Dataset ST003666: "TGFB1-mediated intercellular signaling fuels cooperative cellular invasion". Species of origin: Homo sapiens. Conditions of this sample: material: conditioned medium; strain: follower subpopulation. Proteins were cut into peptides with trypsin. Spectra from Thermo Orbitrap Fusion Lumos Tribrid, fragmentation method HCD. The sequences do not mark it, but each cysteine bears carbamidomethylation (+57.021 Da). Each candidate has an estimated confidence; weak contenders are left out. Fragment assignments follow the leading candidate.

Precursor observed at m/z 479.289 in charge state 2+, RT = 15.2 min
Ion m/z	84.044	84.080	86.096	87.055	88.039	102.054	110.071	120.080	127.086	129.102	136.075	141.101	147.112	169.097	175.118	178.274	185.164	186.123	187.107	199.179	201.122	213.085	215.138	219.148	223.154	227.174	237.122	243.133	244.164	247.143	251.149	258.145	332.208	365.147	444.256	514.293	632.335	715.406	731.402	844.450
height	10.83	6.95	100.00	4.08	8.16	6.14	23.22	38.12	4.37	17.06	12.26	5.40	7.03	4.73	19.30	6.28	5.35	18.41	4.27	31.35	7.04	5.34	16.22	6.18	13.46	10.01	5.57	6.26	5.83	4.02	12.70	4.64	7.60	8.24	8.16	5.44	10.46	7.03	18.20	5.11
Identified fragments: immonium L/I (86.10); a2 (199.18); y1 (175.12); y7 (731.40); y6 (632.34); b2 (227.17); y4 (444.26)
Top candidate: LIVSTPTAR (prob. 0.98)
Mods: none
Formula: C42H76N12O13
Share of listed intensity explained: 39%
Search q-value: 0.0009
Measured neutral mass: 956.563 Da
Cleavage: one end was not made by the enzyme
Residues the ladder does not order: S4-T5, P6-A8